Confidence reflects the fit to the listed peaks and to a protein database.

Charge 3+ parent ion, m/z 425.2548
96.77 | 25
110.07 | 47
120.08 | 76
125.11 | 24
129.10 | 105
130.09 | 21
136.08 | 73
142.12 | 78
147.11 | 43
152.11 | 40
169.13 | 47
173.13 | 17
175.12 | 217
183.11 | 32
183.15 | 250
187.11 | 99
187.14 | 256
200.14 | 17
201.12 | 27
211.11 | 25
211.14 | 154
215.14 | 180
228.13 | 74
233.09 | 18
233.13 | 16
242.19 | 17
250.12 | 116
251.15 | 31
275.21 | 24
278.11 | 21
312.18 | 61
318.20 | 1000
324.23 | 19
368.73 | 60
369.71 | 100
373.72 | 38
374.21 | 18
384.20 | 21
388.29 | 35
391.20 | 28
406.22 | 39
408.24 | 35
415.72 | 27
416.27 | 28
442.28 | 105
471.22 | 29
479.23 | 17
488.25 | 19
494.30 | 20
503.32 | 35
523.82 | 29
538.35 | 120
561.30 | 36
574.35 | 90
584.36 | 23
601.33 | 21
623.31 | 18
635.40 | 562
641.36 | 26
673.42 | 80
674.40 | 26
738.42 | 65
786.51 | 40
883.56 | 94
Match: INYPLVADLKK [99%]
Modified residues: none
Molecular formula: C60H100N14O16
Monoisotopic mass: 1272.7442 Da
Mass error: -1.3 ppm
Intensity explained: 19%
Precursor neutral mass: 1272.743 Da
Order taken from the database: I1-N2
Fragment ions: {"129.10": "y1-H2O", "442.28": "y8^2", "883.56": "y8", "574.35": "y5", "673.42": "y6", "228.13": "b2", "136.08": "Y immonium", "147.11": "y1", "786.51": "y7", "388.29": "y3", "503.32": "y4", "523.82": "y9^2", "471.22": "b4-NH3", "391.20": "b3", "211.11": "b2-NH3", "275.21": "y2", "601.33": "b5", "130.09": "y1-NH3", "488.25": "b4", "200.14": "a2"}

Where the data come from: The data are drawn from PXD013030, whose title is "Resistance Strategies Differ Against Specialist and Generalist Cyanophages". Recorded for this sample: organism: Synechococcus; treatment: cyanophage infection. Enzyme: trypsin. Instrument: Q Exactive; fragmentation: HCD.